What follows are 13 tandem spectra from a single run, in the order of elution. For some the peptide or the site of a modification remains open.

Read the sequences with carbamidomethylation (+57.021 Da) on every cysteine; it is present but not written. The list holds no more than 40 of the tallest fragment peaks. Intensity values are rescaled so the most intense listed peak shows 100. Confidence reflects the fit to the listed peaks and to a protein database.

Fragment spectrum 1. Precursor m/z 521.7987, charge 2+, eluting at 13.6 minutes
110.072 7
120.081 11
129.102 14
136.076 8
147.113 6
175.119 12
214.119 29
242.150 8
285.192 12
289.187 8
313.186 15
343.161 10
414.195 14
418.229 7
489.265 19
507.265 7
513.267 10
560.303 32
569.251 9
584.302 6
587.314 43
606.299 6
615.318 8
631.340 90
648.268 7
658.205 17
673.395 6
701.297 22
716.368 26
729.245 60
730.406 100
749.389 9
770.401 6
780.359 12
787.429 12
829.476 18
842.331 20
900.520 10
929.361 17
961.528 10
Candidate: AAAVVAAAEAAK
Probability correct: 99%
Explained intensity: 51%
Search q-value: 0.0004
Order not fixed by the main ion series: none
What each peak is:
147.113 y1 +K
289.187 y3 +AA
418.229 y4 +E
489.265 y5 +A
560.303 y6 +A
631.340 y7 +A
730.406 y8 +V
829.476 y9 +V
900.520 y10 +A
214.119 b3 +AAA
313.186 b4 +V
129.102 y1-H2O
285.192 a4
242.150 int(AAV)
343.161 int(AAAE)

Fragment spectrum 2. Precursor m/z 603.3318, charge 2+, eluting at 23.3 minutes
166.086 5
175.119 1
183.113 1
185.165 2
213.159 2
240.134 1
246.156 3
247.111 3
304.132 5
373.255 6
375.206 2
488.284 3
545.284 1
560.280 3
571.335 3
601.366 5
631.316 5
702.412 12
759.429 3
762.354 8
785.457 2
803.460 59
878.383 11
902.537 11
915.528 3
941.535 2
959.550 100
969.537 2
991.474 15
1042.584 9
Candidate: VM[Oxidation]GVTTLDVVR
Probability correct: 99%
Explained intensity: 78%
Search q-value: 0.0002
Order not fixed by the main ion series: V1-M2
What each peak is:
175.119 y1 +R
373.255 y3 +VV
488.284 y4 +D
601.366 y5 +L
702.412 y6 +T
803.460 y7 +T
902.537 y8 +V
959.550 y9 +G
247.111 b2 +VM[Oxidation]
304.132 b3 +G
785.457 y7-H2O
941.535 y9-H2O
1042.584 y10-CH4SO
545.284 y10-NH3^2
183.113 b2-CH4SO
240.134 b3-CH4SO
571.335 p-CH4SO^2

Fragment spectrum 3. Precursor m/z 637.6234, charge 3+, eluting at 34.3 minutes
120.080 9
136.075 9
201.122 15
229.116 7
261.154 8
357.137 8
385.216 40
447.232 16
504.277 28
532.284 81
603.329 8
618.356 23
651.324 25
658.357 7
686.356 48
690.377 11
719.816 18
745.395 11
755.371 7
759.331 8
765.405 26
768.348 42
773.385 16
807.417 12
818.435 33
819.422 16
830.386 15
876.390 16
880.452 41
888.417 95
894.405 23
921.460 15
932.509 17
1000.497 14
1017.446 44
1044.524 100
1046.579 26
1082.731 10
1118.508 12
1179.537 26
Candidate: RLDFPGSDEENGFWNK
Probability correct: 99%
Explained intensity: 47%
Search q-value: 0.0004
Order not fixed by the main ion series: R1-D3, P5-G6, E10-N11, G12-F13, N15-K16
What each peak is:
261.154 y2 +NK
447.232 y3 +W
651.324 y5 +GF
894.405 y7 +EN
385.216 b3 +RLD
532.284 b4 +F
686.356 b6 +PG
773.385 b7 +S
888.417 b8 +D
1017.446 b9 +E
876.390 y7-H2O
755.371 b7-H2O
745.395 a7
201.122 int(LD-CO)
229.116 int(LD)
357.137 int(PGSD)
120.080 imm. F

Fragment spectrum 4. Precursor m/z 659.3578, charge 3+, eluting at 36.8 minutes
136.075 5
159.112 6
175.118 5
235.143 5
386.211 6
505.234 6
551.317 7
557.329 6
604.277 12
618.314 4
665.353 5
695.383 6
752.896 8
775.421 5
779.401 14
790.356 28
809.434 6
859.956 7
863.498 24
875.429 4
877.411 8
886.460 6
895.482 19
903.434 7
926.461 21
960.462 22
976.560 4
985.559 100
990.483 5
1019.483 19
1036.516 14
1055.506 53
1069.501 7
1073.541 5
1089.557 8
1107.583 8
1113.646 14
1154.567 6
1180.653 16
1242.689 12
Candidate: SVATLDFEKPLTELEKR
Probability correct: 99%
Explained intensity: 38%
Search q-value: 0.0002
Order not fixed by the main ion series: S1-V2, P10-L11, T12-K16
What each peak is:
175.118 y1 +R
775.421 y6
985.559 y8 +PL
1113.646 y9 +K
557.329 y9^2
1242.689 y10 +E
695.383 y11^2 +F
752.896 y12^2 +D
809.434 y13^2 +L
859.956 y14^2 +T
895.482 y15^2 +A
886.460 y15-H2O^2
159.112 a2

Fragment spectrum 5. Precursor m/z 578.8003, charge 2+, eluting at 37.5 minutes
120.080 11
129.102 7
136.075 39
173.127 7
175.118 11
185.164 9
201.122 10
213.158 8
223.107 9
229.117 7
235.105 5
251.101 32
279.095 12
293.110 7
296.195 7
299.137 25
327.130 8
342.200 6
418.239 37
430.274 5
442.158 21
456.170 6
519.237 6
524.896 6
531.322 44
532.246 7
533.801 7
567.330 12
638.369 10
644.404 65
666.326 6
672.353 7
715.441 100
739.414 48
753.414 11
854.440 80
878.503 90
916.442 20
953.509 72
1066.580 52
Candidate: DYYALLGVSR
Probability correct: 99%
Explained intensity: 53%
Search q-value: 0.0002
Order not fixed by the main ion series: D1-Y2, G7-S9
What each peak is:
175.118 y1 +R
418.239 y4 +GVS
531.322 y5 +L
644.404 y6 +L
715.441 y7 +A
878.503 y8 +Y
279.095 b2 +DY
442.158 b3 +Y
251.101 a2
235.105 int(YA)
299.137 int(YY-CO)
327.130 int(YY)
136.075 imm. Y

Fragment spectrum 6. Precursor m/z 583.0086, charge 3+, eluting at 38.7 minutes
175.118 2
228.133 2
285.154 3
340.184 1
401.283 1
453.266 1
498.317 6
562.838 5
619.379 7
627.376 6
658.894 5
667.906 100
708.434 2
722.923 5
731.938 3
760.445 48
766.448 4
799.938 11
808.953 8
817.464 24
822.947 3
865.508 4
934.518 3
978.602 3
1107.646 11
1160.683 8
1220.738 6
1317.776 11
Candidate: LNGQPLELVRPELLR
Probability correct: 99%
Explained intensity: 87%
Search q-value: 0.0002
Order not fixed by the main ion series: L8-R10, P11-E12
What each peak is:
175.118 y1 +R
401.283 y3 +LL
627.376 y5 +PE
498.317 y8^2 +LVR
562.838 y9^2 +E
619.379 y10^2 +L
667.906 y11^2 +P
731.938 y12^2 +Q
760.445 y13^2 +G
817.464 y14^2 +N
228.133 b2 +LN
285.154 b3 +G
766.448 y6-NH3
978.602 y8-NH3
1107.646 y9-NH3
1317.776 y11-NH3
722.923 y12-H2O^2
808.953 y14-NH3^2
340.184 int(PLE)
453.266 int(PLEL)
708.434 int(PLELVR)

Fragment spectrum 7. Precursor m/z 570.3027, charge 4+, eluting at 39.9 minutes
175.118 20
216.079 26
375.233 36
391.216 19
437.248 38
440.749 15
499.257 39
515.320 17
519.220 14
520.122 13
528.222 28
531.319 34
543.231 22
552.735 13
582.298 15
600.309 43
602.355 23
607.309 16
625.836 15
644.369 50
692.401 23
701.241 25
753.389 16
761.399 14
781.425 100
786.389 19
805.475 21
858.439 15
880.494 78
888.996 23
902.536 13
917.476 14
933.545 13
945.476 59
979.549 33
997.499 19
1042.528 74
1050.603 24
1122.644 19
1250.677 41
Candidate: CMPLKGDLLEAAVVHEQLVR
Probability correct: 90%
Explained intensity: 34%
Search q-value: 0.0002
Order not fixed by the main ion series: C1-L4, K5-L9, E10-A11, A12-V13, E16-V19
What each peak is:
175.118 y1 +R
644.369 y5
781.425 y6 +H
391.216 y6^2
880.494 y7 +V
440.749 y7^2
1050.603 y9 +AV
1250.677 y11 +EA
625.836 y11^2
888.996 y16^2

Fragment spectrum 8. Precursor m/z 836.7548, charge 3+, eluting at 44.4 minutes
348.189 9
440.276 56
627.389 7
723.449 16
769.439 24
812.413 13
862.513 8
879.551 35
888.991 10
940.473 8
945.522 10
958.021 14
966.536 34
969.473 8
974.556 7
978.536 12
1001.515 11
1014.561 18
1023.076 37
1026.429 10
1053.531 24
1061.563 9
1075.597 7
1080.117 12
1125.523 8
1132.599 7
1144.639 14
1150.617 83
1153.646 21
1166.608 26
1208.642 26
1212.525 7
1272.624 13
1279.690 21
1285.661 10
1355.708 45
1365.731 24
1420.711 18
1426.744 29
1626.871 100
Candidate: QLESIDNEDVSKPLQYAFGNLK
Probability correct: 60%
Alternative assignments: something else (40%)
What each peak is:
940.473 y8
1150.617 y10 +PL
1365.731 y12 +SK
969.473 y17^2
1026.429 b9-H2O
1125.523 b10-H2O
1212.525 b11-H2O

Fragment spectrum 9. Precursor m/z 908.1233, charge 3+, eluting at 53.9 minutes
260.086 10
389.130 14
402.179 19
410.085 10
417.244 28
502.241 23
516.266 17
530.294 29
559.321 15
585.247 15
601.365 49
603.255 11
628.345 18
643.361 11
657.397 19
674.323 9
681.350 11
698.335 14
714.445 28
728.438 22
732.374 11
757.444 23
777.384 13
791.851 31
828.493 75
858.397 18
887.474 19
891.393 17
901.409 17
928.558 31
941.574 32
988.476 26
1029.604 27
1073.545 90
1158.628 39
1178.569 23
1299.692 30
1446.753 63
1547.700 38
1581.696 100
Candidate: SGDELTLM[Oxidation]ADKVFDNEINIAIAQAK
Probability correct: 90%
Explained intensity: 39%
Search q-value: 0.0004
Order not fixed by the main ion series: S1-D3, L5-T6, L7-V12, D14-E16, A20-I21, A22-K25
What each peak is:
417.244 y4
601.365 y6 +AI
714.445 y7 +I
828.493 y8 +N
941.574 y9 +I
1299.692 y12 +DNE
1446.753 y13 +F
260.086 b3 +SGD
389.130 b4 +E
603.255 b6 +LT
891.393 b16^2
1158.628 y21-H2O^2
585.247 b6-H2O
698.335 b7-H2O

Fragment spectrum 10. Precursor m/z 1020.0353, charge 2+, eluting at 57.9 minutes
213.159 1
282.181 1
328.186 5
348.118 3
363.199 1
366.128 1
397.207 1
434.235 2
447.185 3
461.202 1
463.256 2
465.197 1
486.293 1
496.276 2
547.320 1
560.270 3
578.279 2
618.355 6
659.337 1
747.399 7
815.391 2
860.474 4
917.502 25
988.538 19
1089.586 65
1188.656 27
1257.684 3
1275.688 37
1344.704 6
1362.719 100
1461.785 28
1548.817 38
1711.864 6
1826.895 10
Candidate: LVDYSVSSVTAGIEALASTR
Probability correct: 99%
Explained intensity: 95%
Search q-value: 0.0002
Order not fixed by the main ion series: L1-V2, S18-R20
What each peak is:
363.199 y3 +STR
434.235 y4 +A
547.320 y5 +L
618.355 y6 +A
747.399 y7 +E
860.474 y8 +I
917.502 y9 +G
988.538 y10 +A
1089.586 y11 +T
1188.656 y12 +V
1275.688 y13 +S
1362.719 y14 +S
1461.785 y15 +V
1548.817 y16 +S
1826.895 y18 +DY
213.159 b2 +LV
328.186 b3 +D
578.279 b5 +YS
1257.684 y13-H2O
1344.704 y14-H2O
560.270 b5-H2O
659.337 b6-H2O
348.118 int(DYS-H2O)
366.128 int(DYS)
465.197 int(VDYS)

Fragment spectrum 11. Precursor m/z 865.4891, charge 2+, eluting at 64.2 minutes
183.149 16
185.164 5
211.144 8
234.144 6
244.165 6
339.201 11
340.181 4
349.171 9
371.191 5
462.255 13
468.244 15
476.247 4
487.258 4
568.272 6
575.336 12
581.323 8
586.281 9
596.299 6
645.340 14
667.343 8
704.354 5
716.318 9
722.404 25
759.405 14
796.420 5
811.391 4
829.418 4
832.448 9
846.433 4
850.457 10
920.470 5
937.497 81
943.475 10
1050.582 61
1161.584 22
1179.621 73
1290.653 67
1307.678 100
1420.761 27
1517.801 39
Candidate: IVPIQELSQFLLDSK
Probability correct: 99%
Explained intensity: 86%
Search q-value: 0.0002
Order not fixed by the main ion series: I1-V2, S14-K15
What each peak is:
234.144 y2 +SK
349.171 y3 +D
462.255 y4 +L
575.336 y5 +L
722.404 y6 +F
850.457 y7 +Q
937.497 y8 +S
1050.582 y9 +L
1179.621 y10 +E
1307.678 y11 +Q
1420.761 y12 +I
1517.801 y13 +P
759.405 y13^2
832.448 y7-H2O
920.470 y8-NH3
1290.653 y11-NH3
645.340 y11-H2O^2
185.164 a2
183.149 int(PI-CO)
211.144 int(PI)
339.201 int(PIQ)
371.191 int(IQE)
468.244 int(PIQE)
476.247 int(LSQF)
581.323 int(PIQEL)

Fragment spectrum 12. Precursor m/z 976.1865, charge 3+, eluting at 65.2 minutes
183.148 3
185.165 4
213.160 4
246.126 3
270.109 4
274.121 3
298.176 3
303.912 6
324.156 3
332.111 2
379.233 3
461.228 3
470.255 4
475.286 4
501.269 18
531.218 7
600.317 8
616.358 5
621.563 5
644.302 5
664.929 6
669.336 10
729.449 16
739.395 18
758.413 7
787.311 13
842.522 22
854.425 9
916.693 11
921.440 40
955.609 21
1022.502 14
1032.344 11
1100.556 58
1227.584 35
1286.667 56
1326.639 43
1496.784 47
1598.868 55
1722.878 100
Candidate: CIVQVSYAIAVPEPLSVFVDTYGTGIK
Probability correct: 90%
Explained intensity: 54%
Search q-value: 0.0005
Order not fixed by the main ion series: C1-I2, V3-V5, S6-A8, I9-V11, P12-E13, P14-L15, S16-V17, F18-V19, T21-Y22, G23-K27
What each peak is:
475.286 y5
739.395 y7 +TY
854.425 y8 +D
1100.556 y10 +FV
1286.667 y12 +SV
1496.784 y14 +PL
1722.878 y16 +PE
274.121 b2 +CI
600.317 b5 +VQV
921.440 b8 +SYA
669.336 b6-H2O
246.126 a2
185.165 int(IV-CO)
213.160 int(IV)
298.176 int(PLS)
324.156 int(PEP)

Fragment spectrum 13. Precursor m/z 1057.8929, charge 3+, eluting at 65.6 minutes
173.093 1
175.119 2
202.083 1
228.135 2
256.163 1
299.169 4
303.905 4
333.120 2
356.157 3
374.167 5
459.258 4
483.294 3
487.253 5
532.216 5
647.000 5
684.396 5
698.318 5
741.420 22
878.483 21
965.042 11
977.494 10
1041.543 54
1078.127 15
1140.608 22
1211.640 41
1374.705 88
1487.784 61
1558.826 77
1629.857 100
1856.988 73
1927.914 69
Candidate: ATSNICTAQALLANIAALYAVYHGPEGLLR
Probability correct: 99%
Explained intensity: 82%
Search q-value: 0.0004
Order not fixed by the main ion series: A1-T2, S3-N4, C6-A13, N14-I15, P25-L29
What each peak is:
175.119 y1 +R
684.396 y6
741.420 y7 +G
878.483 y8 +H
1041.543 y9 +Y
1140.608 y10 +V
1211.640 y11 +A
1374.705 y12 +Y
1487.784 y13 +L
1558.826 y14 +A
1629.857 y15 +A
1856.988 y17 +NI
173.093 b2 +AT
374.167 b4 +SN
487.253 b5 +I
356.157 b4-H2O
202.083 int(SN)
228.135 int(NI)
256.163 int(IAA)
299.169 int(LAN)
333.120 int(CTA)

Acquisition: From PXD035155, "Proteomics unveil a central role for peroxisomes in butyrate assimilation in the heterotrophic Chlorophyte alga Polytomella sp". Taxon: Polytomella sp. SAG 198.80. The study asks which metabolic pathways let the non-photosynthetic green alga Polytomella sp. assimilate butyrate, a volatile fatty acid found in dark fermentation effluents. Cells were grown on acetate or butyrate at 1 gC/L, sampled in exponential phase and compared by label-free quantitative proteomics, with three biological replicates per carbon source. Conditions of this sample: strain: SAG 198.80; material: cells; medium: HAP medium with acetate (1 gC/L); time: exponential growth phase. enzyme=trypsin. Instrument for these spectra: Q Exactive HF.